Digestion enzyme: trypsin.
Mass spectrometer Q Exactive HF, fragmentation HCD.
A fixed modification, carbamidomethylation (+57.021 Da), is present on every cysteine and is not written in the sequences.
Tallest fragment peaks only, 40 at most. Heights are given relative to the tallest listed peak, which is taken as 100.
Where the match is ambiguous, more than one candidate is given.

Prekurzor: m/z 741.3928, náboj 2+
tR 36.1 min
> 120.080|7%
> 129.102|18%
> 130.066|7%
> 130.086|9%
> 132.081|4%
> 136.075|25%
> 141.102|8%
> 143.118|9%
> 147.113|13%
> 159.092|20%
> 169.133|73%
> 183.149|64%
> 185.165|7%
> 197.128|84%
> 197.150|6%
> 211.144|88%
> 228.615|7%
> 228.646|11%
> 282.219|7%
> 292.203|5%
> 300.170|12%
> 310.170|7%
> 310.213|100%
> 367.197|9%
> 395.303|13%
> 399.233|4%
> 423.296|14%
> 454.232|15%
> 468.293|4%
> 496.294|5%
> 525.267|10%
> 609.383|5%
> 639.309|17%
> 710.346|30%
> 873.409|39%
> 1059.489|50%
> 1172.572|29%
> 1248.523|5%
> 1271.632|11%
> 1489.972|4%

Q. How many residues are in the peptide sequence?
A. 13 residues long.

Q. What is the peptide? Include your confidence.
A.
1. LPVIWYANASGYK (0.99)

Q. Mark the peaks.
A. y1 (147.113), y3 (367.197), y4 (454.232), y5 (525.267), y6 (639.309), y7 (710.346), y8 (873.409), y9 (1059.489), y10 (1172.572), y11 (1271.632), b2 (211.144), b3 (310.213), b4 (423.296), y1-H2O (129.102), y1-NH3 (130.086), b3-H2O (292.203), a2 (183.149), a3 (282.219), a4 (395.303), int(PV-CO) (169.133), int(PV) (197.128), int(IW) (300.170), int(PVIW) (496.294), imm(Y) (136.075), imm(W) (159.092)

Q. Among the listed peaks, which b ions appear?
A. b2, b3 and b4.